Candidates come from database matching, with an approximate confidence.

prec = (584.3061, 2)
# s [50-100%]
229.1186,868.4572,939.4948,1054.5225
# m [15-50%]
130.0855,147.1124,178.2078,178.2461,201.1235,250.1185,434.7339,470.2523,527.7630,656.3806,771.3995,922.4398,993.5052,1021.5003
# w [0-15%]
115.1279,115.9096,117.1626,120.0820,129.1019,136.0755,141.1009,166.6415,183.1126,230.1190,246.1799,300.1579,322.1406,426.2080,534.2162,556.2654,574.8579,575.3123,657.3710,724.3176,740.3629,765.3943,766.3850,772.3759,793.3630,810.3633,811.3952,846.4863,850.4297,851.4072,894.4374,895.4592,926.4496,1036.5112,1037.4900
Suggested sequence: LDAPDIFGAVK with a sodium ion in place of a proton (+21.982 Da); the site is not settled (fairly confident)
Measured neutral mass: 1166.598 Da
Annotation:
147.1124 y1
246.1799 y2
771.3995 y7
868.4572 y8
434.7339 y8++
939.4948 y9
470.2523 y9++
1054.5225 y10
527.7630 y10++
229.1186 b2
300.1579 b3
534.2162 b5
851.4072 b8
922.4398 b9
1021.5003 b10
129.1019 y1-H2O
130.0855 y1-NH3
850.4297 y8-H2O
1036.5112 y10-H2O
1037.4900 y10-NH3
201.1235 a2
894.4374 a9
993.5052 a10
120.0820 immonium F

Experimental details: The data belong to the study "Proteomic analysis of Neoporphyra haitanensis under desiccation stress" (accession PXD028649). The material is from Pyropia haitanensis. The sample: material: thalli; treatment: hydrated (control). Peptides were produced with trypsin as the protease. Tandem mass spectra were obtained on Orbitrap Fusion Lumos by means of HCD fragmentation.